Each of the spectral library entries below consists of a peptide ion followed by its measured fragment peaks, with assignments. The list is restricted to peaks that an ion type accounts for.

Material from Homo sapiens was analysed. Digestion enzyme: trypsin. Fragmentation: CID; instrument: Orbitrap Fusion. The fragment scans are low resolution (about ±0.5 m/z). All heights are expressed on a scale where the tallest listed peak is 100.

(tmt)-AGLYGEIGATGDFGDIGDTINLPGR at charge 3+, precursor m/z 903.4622
329.14 14 y3
442.26 3 y4
556.28 4 y5
557.26 2 y5 isotope
884.12 4 b16 2+
933.49 4 b7
934.46 1 b7 isotope
942.44 4 y9
943.52 3 y9 isotope
1020.52 3 b19 2+
1061.52 4 b9
1062.47 2 b9 isotope
1068.14 7 b20-H2O 2+
1077.39 3 b20 2+
1162.52 2 b10
1163.51 2 b10 isotope
1181.82 4 b22-H2O 2+
1190.90 100 b22 2+
1191.61 16 a11
1538.76 1 b14
Confidence in the match: firm, 99%

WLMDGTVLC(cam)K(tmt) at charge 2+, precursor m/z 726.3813
272.11 9 a2
300.16 18 b2
376.22 28 y1
431.19 5 b3
536.25 59 y2
537.10 6 y2 isotope
546.16 16 b4
576.67 23 y8 2+
649.27 100 y3
650.20 9 y3 isotope
686.13 11 b6-H2O
704.21 14 b6
717.43 43 precursor-H2O 2+
748.39 44 y4
749.36 5 y4 isotope
785.31 22 b7-H2O
786.26 4 b7-H2O isotope
803.34 25 b7
849.36 10 y5
850.28 7 y5 isotope
898.39 14 b8-H2O
906.48 37 y6
907.52 5 y6 isotope
916.45 15 b8
917.51 4 b8 isotope
1021.40 25 y7
1022.45 5 y7 isotope
1058.44 9 b9-H2O
1076.40 9 b9
1152.49 30 y8
1153.64 7 y8 isotope
Confidence in the match: firm, 99%

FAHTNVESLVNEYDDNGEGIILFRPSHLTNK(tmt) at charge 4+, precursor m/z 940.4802
457.28 11 b4
513.51 13 y7 2+
665.05 37 y9 2+
671.37 22 b12 2+
721.63 45 y10 2+
778.18 100 y11 2+
799.39 11 b7
807.08 20 y19 3+
850.03 19 y20 3+
863.27 88 y13 2+
886.50 98 b8
887.92 53 y21 3+
921.01 39 y22 3+
927.72 33 y14 2+
956.47 68 y15 2+
987.81 17 y24 3+
999.41 32 b9
1000.51 12 b9 isotope
1030.81 36 y25 3+
1070.75 25 y17 2+
1098.64 28 b10
1128.58 55 y18 2+ or b30 3+
1181.63 13 y8
1209.96 55 y19 2+
1331.67 38 y21 2+
Confidence in the match: firm, 99%